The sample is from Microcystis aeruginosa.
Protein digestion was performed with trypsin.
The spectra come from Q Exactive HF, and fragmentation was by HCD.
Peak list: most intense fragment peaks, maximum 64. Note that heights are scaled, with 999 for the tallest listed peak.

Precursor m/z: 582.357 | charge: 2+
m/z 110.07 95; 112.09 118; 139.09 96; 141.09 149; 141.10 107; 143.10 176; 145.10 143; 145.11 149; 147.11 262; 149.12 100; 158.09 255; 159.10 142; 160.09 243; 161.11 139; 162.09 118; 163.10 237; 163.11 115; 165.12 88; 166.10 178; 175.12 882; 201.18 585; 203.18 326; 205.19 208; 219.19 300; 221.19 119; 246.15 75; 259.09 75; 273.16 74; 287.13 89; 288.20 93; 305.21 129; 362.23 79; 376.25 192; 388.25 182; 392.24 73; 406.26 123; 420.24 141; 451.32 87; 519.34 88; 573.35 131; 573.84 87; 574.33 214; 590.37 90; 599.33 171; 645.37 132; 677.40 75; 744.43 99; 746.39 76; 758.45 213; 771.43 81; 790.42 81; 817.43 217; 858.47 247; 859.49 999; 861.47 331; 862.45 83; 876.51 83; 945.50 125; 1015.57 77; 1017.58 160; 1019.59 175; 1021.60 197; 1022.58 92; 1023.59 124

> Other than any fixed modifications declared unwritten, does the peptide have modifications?
Yes; an iTRAQ 8-plex tag on the N-terminus.

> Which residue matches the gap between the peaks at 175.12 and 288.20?
Difference 113.08, in line with leucine or isoleucine (L/I) (residue mass 113.08).

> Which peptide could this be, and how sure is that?
1. (itraq8)-TLASQAIR (0.99)

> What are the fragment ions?
175.12 (y1), 288.20 (y2), 574.33 (y5), 645.37 (y6), 758.45 (y7), 406.26 (b1), 519.34 (b2), 590.37 (b3), 677.40 (b4), 876.51 (b6), 158.09 (y1-NH3), 859.49 (b6-NH3), 573.35 (parent-H2O++), 573.84 (parent-NH3++), 287.13 (ASQ internal), 112.09 (imm R-NH3)

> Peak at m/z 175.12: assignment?
The m/z 175.12 peak is y1, meaning the last residue (R), charge 1+.